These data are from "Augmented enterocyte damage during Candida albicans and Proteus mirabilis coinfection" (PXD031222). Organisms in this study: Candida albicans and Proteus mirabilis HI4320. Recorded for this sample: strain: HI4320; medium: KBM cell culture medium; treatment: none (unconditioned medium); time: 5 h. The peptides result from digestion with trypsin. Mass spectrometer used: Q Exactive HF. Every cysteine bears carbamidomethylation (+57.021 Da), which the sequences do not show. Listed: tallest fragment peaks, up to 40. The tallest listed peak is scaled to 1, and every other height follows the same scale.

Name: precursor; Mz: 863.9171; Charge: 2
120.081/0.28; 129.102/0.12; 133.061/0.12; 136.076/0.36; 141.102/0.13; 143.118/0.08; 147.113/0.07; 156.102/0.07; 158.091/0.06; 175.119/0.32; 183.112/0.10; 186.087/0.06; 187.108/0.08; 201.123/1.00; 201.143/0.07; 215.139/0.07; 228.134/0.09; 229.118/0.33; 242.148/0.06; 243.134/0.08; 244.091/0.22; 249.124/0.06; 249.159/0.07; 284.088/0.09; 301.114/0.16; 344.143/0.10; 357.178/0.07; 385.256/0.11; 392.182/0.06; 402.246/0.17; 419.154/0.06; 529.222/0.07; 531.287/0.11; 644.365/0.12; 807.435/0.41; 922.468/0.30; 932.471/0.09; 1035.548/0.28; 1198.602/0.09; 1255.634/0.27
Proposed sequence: DIDQGYLDYLENLR
Match confidence: very strong
PTMs: none; Chemical formula: C76H115N19O27; Calculated mass: 1725.8210 Da; Precursor error: -0.8 ppm; Matched intensity: 74%; Backbone bonds with an ion: 11 of 13; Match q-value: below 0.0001; Protein: Amidophosphoribosyltransferase (purF, B4EZF1); Position in protein: 470-483; Species: Proteus mirabilis; Observed mass: 1725.820 Da; Order taken from the database: D1-I2, N12-L13
Ion assignments: 201.123 -> a2; 807.435 -> y6; 136.076 -> Imm-Y; 229.118 -> b2; 175.119 -> y1; 922.468 -> y7; 1035.548 -> y8; 1255.634 -> y10; 244.091 -> int. DQ; 402.246 -> y3; 301.114 -> int. DQG; 644.365 -> y5; 531.287 -> y4; 344.143 -> b3; 1198.602 -> y9; 228.134 -> int. NL; 243.134 -> int. LE; 529.222 -> b5; 357.178 -> int. IDQ; 215.139 -> int. LE-CO; 158.091 -> y1-NH3; 186.087 -> int. QG; 392.182 -> int. YLD